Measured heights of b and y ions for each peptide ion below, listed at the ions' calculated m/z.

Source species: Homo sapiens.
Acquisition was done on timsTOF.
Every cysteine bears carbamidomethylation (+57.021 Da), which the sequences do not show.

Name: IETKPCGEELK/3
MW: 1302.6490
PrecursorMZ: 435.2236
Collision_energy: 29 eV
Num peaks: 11
243.134 99 b2
344.182 100 b3
389.239 97 y3
416.697 66 y7²⁺
472.277 53 b4
518.282 87 y4
575.304 56 y5
735.334 80 y6
832.387 93 y7
915.424 40 b8
1044.467 87 b9

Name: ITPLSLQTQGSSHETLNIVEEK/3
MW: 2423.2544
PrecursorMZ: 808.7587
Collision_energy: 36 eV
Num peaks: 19
276.155 100 y2
405.198 53 y3
425.276 70 b4
504.266 53 y4
512.308 46 b5
693.349 63 y12²⁺
721.860 59 y13²⁺
731.393 43 y6
740.376 32 b14²⁺
836.413 51 y15²⁺
900.442 97 y16²⁺
904.463 47 b17²⁺
956.984 67 y17²⁺
982.557 66 b9
1000.500 68 y18²⁺
1057.042 57 y19²⁺
1074.568 32 y9
1105.569 60 y20²⁺
1156.092 8 y21²⁺

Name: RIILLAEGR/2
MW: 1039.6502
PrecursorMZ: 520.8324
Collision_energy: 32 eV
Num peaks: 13
232.140 41 y2
361.183 50 y3
383.277 14 b3
432.220 41 y4
496.361 55 b4
545.304 100 y5
609.445 60 b5
658.388 55 y6
680.482 32 b6
771.472 95 y7
809.524 45 b7
866.546 23 b8
884.556 65 y8

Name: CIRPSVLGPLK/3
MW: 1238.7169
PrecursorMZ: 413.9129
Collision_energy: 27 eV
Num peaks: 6
414.271 65 y4
527.355 88 y5
614.308 76 b5
713.376 66 b6
826.460 81 b7
883.482 100 b8

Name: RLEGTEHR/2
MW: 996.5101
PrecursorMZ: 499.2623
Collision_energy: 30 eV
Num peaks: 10
312.178 23 y2
399.235 68 b3
441.220 100 y3
542.268 69 y4
557.304 85 b5
599.290 48 y5
686.347 26 b6
728.332 7 y6
823.406 29 b7
841.416 32 y7

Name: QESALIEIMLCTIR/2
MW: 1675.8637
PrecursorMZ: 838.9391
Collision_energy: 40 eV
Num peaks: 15
258.108 60 b2
345.140 82 b3
389.251 75 y3
416.178 77 b4
529.262 93 b5
549.281 85 y4
642.346 50 b6
662.365 73 y5
793.406 73 y6
884.472 79 b8
906.490 20 y7
1035.533 35 y8
1128.597 32 b10
1148.617 67 y9
1332.738 100 y11

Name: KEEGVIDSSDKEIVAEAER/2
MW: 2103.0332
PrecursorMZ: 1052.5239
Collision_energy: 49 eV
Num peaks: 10
375.199 71 y3
543.277 48 b5
575.278 80 y5
656.361 47 b6
771.388 65 b7
858.420 100 b8
916.473 19 y8
945.452 62 b9
1044.568 47 y9
1561.770 64 y14

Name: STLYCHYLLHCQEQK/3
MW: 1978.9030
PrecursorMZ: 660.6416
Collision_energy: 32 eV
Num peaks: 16
189.087 63 b2
302.171 55 b3
532.273 50 y4
609.800 100 y9²⁺
644.811 62 b10²⁺
678.330 56 y10²⁺
692.303 60 y5
724.826 64 b11²⁺
758.345 58 y11²⁺
762.324 48 b6
829.362 80 y6
839.877 38 y12²⁺
853.377 64 b13²⁺
896.419 32 y13²⁺
942.446 95 y7
1055.530 49 y8

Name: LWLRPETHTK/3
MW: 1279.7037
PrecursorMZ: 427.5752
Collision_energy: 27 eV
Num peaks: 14
248.160 14 y2
356.685 27 y6²⁺
385.219 26 y3
434.735 27 y7²⁺
486.267 25 y4
491.277 41 y8²⁺
517.283 22 b8²⁺
584.317 100 y9²⁺
666.409 6 b5
712.362 17 y6
795.451 29 b6
868.464 23 y7
896.499 11 b7
981.548 16 y8

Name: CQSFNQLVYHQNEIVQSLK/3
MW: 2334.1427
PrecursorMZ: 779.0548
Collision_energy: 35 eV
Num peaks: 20
289.096 39 b2
376.129 88 b3
475.287 100 y4
523.197 90 b4
574.356 80 y5
598.325 89 y10²⁺
637.240 54 b5
639.290 65 b10²⁺
679.857 95 y11²⁺
687.440 47 y6
729.391 97 y12²⁺
765.298 37 b6
785.933 84 y13²⁺
849.962 91 y14²⁺
878.383 98 b7
906.984 58 y15²⁺
980.518 68 y16²⁺
1024.034 50 y17²⁺
1058.584 22 y9
1088.063 9 y18²⁺

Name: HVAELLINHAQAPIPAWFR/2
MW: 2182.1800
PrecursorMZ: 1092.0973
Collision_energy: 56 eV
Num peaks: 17
437.214 73 b4
550.298 41 b5
663.382 52 b6
676.357 100 y5
776.466 64 b7
789.441 76 y6
886.493 17 y7
890.509 69 b8
957.531 24 y8
1027.568 20 b9
1085.589 24 y9
1098.605 22 b10
1156.626 56 y10
1226.664 19 b11
1293.685 47 y11
1297.701 66 b12
1407.728 37 y12

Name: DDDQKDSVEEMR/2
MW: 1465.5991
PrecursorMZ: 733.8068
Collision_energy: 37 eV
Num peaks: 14
231.061 73 b2
306.159 88 y2
346.088 92 b3
435.202 38 y3
474.147 64 b4
564.245 64 y4
602.242 90 b5
663.313 55 y5
717.269 100 b6
750.345 12 y6
804.301 55 b7
865.372 96 y7
993.467 32 y8
1121.526 64 y9

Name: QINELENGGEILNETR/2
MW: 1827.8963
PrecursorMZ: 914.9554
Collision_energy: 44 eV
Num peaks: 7
485.235 35 b4
598.320 35 b5
632.336 88 y5
727.362 44 b6
745.420 53 y6
931.484 100 y8
988.506 44 y9

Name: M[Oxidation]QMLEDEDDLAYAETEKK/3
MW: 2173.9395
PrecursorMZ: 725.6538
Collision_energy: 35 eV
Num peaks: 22
275.208 70 y2
276.101 44 b2
407.142 100 b3
505.298 16 y4
520.226 37 b4
526.785 80 y9²⁺
584.298 63 y10²⁺
634.341 60 y5
649.268 30 b5
705.378 59 y6
763.846 35 y13²⁺
764.295 40 b6
828.368 93 y14²⁺
868.441 65 y7
884.910 7 y15²⁺
893.338 10 b7
939.478 28 y8
950.430 57 y16²⁺
1014.459 42 y17²⁺
1052.562 55 y9
1123.392 36 b9
1282.616 47 y11